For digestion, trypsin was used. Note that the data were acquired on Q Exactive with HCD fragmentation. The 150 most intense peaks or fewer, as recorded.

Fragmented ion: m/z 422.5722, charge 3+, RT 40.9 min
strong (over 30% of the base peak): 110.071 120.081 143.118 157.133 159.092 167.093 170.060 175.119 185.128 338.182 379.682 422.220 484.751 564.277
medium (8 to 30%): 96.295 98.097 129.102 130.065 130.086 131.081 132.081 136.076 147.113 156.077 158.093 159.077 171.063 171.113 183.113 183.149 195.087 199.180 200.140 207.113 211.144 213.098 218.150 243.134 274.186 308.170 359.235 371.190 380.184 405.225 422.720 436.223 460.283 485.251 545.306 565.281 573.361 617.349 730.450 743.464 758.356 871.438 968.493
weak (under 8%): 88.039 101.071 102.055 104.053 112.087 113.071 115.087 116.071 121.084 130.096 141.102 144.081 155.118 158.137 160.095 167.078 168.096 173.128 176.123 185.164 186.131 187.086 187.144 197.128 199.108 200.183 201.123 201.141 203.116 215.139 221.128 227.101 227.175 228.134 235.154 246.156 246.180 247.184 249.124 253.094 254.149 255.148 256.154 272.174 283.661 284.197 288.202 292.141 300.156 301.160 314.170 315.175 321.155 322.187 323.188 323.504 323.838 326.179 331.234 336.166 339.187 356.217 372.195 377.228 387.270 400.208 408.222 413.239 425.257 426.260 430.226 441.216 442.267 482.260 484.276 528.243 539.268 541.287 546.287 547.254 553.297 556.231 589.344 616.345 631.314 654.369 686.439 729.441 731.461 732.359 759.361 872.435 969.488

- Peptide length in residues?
  A total of 10 residues.

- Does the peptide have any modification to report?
  Yes. To be listed: carbamidomethylation on H6.

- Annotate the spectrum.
  y1 = 175.119, y2 = 338.182, y4 = 564.277, y5 = 758.356, y5²⁺ = 379.682, y6 = 871.438, y6²⁺ = 436.223, y7 = 968.493, y7²⁺ = 484.751, y7³⁺ = 323.504, y8²⁺ = 541.287, b2 = 185.128, y1-NH3 = 158.093, y2-NH3 = 321.155, y4-NH3 = 547.254, a2 = 157.133, int(PLH(+57.02)) = 405.225, int(PLH(+57.02)PE) = 631.314, Imm-E = 102.055, Imm-H = 110.071, Imm-R-NH3 = 112.087, Imm-Y = 136.076, a2+i = 158.137, y1+i = 176.123, b2+i = 186.131, y7³⁺+i = 323.838, y2+i = 339.187, y5²⁺+i = 380.184, y7²⁺+i = 485.251, y4+i = 565.281, y5+i = 759.361, y6+i = 872.435, y7+i = 969.488

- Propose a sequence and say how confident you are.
  LALPLH(+57.02)PEYR
Conf.: very likely